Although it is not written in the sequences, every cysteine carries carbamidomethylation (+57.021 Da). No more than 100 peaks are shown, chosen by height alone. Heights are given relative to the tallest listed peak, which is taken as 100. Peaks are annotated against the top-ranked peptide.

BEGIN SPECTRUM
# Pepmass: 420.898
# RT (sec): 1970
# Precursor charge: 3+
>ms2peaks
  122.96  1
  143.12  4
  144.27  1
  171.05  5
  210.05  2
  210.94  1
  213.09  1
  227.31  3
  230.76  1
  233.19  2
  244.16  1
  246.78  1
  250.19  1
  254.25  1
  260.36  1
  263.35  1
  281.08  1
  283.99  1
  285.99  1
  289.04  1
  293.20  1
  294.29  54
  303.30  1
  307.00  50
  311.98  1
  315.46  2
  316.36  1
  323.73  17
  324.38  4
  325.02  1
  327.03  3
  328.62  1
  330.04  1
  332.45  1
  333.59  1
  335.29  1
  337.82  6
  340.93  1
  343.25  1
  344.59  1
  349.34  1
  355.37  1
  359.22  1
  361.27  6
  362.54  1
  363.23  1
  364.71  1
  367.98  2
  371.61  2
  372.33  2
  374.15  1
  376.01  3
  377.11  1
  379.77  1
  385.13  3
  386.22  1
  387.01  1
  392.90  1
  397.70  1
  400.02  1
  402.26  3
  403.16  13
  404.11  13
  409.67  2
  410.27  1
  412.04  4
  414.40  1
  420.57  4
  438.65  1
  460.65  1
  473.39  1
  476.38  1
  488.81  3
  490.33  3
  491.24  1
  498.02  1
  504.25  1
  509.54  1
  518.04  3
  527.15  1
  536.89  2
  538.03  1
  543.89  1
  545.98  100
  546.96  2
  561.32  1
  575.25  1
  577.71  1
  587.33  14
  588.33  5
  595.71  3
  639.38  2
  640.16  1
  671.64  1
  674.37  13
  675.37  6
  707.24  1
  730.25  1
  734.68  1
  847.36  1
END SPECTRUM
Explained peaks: 143.12 [a2], 171.05 [b2], 294.29 [y4++], 337.82 [b6++], 361.27 [y2], 367.98 [y5++], 490.33 [y3], 491.24 [y3 isotope], 536.89 [y8-H2O++], 545.98 [y8++], 587.33 [y4], 588.33 [y4 isotope], 674.37 [b6], 675.37 [b6 isotope]
Sequence: AVDKLFPEWR
ID confidence: 99%
Modified residues: none
Chemical formula: C60H89N15O15
Share of listed intensity explained: 52%
Neutral mass: 1259.672 Da
Stretches of unproven order: A1-V2, D3-L5, W9-R10

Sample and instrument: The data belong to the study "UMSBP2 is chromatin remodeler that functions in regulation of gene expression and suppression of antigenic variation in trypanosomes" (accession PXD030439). Species: Trypanosoma brucei. Experimental condition: material: cell lysate; treatment: affinity pull-down with TbUMSBP2 bait; extract: high-salt eluate, SDS-PAGE gel band, tryptic digest. Proteins were subjected to digestion with trypsin. For these measurements the instrument was LTQ Orbitrap and fragmentation was done by CID. Fragment m/z values are accurate only to about 0.5.